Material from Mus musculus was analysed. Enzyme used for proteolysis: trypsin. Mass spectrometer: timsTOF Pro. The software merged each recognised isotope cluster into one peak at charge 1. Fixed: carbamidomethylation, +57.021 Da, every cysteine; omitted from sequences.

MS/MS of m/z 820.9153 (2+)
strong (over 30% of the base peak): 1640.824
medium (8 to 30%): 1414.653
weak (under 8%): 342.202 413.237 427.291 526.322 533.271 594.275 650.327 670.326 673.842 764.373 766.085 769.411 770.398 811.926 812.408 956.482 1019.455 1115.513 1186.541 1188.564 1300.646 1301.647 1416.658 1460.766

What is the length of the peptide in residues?
Residue count: 12.

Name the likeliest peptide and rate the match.
* ILDIACWVHHK(+86.04)Y (90%)

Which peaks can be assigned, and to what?
342.202,b3
413.237,LDIA internal
526.322,b5
533.271,y3
650.327,y9++
670.326,y4
764.373,y11++
812.408,prec-NH3++
1115.513,y7
1186.541,y8
1414.653,y10
1640.824,prec

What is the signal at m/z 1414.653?
m/z 1414.653: y10, the last 10 residues (DIACWVHHKY), charge 1+.